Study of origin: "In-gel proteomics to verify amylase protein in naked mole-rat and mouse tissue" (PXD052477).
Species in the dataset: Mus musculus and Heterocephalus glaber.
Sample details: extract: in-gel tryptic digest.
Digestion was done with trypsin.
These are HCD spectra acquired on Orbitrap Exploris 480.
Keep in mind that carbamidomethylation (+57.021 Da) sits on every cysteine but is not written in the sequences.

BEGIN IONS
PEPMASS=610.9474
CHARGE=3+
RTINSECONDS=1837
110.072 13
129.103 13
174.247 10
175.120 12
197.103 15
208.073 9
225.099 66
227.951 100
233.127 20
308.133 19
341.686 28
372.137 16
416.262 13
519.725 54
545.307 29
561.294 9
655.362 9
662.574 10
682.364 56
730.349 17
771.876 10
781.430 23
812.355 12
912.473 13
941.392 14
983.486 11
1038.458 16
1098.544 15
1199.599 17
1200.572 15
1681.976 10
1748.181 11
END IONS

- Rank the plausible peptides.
  SHM(ox)PYTDAMVHEIQR
Estimated probability: 0.99

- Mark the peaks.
  immonium H at 110.07 | y1 at 175.12 | a2 at 197.10 | b2 at 225.10 | y5(2+) at 341.69 | b3 at 372.14 | y3 at 416.26 | y4 at 545.31 | y5 at 682.36 | y12(2+) at 730.35 | y6 at 781.43 | y7 at 912.47 | y9 at 1098.54 | y10 at 1199.60

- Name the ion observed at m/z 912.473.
  What appears at m/z 912.473 is y7, namely the last 7 residues (MVHEIQR), charge 1+.

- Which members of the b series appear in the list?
  b2 and b3.